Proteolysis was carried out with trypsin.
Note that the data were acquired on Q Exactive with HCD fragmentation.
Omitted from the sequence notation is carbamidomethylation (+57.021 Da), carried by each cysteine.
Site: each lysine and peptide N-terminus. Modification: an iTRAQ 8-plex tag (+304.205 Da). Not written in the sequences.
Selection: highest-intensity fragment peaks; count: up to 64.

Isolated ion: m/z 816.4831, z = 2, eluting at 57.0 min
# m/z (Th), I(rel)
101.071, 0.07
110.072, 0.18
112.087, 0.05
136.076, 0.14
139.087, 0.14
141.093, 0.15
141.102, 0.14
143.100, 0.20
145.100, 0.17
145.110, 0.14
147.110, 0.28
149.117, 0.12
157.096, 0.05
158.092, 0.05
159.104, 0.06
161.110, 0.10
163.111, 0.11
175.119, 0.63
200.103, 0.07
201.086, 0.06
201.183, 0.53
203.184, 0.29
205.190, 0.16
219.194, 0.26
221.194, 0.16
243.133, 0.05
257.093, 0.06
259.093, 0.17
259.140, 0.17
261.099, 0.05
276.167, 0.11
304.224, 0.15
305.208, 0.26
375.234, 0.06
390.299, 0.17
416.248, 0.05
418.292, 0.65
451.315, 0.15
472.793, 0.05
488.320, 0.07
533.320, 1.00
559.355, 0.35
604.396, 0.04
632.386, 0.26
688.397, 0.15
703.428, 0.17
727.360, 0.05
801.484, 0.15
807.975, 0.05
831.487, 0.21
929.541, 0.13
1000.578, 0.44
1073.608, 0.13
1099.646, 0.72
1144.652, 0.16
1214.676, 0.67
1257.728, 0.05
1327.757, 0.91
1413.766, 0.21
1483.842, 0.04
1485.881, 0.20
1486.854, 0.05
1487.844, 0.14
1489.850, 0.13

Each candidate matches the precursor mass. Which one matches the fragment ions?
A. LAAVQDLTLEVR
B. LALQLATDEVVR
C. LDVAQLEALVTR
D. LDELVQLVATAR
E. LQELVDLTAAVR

Answer: C
The number of matched b and y ions is 3 for A, 3 for B, 19 for C, 5 for D and 3 for E.

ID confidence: 99%
Peak labels: {"175.119": "y1", "276.167": "y2", "375.234": "y3", "488.320": "y4", "559.355": "y5", "688.397": "y6", "801.484": "y7", "929.541": "y8", "1000.578": "y9", "1099.646": "y10", "1214.676": "y11", "418.292": "b1", "533.320": "b2", "632.386": "b3", "703.428": "b4", "831.487": "b5", "1073.608": "b7", "1144.652": "b8", "1257.728": "b9", "158.092": "y1-NH3", "259.140": "y2-NH3", "390.299": "a1", "604.396": "a3", "807.975": "precursor-NH3²⁺", "200.103": "internal AQ", "201.086": "internal EA", "243.133": "internal LE", "101.071": "imm(Q)", "112.087": "imm(R-NH3)"}